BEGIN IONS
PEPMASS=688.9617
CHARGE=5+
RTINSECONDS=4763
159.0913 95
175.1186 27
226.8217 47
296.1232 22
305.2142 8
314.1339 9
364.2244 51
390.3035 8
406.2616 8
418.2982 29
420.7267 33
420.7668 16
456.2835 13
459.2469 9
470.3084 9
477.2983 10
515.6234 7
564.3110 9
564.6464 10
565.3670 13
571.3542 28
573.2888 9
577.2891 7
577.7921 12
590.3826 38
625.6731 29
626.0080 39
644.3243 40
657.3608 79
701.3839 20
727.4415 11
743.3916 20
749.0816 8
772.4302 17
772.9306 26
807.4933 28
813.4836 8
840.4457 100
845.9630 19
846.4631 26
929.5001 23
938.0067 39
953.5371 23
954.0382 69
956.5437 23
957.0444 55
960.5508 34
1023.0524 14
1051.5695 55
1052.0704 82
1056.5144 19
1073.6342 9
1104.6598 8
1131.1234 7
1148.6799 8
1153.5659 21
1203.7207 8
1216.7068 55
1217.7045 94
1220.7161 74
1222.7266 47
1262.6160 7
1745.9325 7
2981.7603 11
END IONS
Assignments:
  175.1186 y_1 +R
  459.2469 y_3 +FH
  573.2888 y_4 +N
  644.3243 y_5 +A
  743.3916 y_6 +V
  840.4457 y_7 +P
  420.7267 y_7 2+
  1056.5144 y_9 +SE
  1153.5659 y_10 +P
  577.2891 y_10 2+
  406.2616 b_1 +[TMTpro]-T
  477.2983 b_2 +A
  590.3826 b_3 +L
  727.4415 b_4 +H
  364.2244 b_4 2+
  420.7668 b_5 2+ +L
  456.2835 b_6 2+ +A
  772.4302 b_11 2+
  845.9630 b_12 2+ +F
  564.3110 b_12 3+
  938.0067 b_14 2+ +PS
  625.6731 b_14 3+
  1023.0524 b_16 2+ +VA
  1051.5695 b_17 2+ +G
  701.3839 b_17 3+
  929.5001 b_14-NH3 2+
  296.1232 internal-PSE-H2O
  314.1339 internal-PSE
  159.0913 W immonium
  305.2142 tag ion
  564.6464 b_12 3+ isotope
  626.0080 b_14 3+ isotope
  772.9306 b_11 2+ isotope
  846.4631 b_12 2+ isotope
  1052.0704 b_17 2+ isotope
Interpretation: [TMTpro]-TALHLATYRPDFPSVAGWPSEPVANFHR
How sure: 99%
Next best: n/a
PTMs: a TMTpro tag on the N-terminus; Chemical formula: C153[13C]7H235N41[15N]2O42; Mass error: -0.8 ppm; Explained intensity: 55%; Cleavages seen: 19 of 27; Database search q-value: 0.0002; Species: Bdellovibrio bacteriovorus; Neutral mass: 3439.772 Da; Order not fixed by the main ion series: T7-D11, P13-S14, V15-A16, S20-E21, F26-H27
Looks chimeric with: [TMTpro]-LFIETPVVR, charge 2, m/z 689.42; its peaks: y_4 470.3084, b_2 565.3670, y_5 571.3542, b_4 807.4933, y_7 813.4836, y_8 960.5508, b_7 1104.6598, b_8 1203.7207

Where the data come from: The sample originates from Bdellovibrio bacteriovorus HD100. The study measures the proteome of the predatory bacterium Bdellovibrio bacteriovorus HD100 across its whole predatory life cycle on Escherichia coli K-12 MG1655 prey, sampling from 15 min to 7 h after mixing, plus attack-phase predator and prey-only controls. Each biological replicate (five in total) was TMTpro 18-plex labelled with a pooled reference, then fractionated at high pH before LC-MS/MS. Enzyme: trypsin. For these measurements the instrument was Orbitrap Fusion Lumos.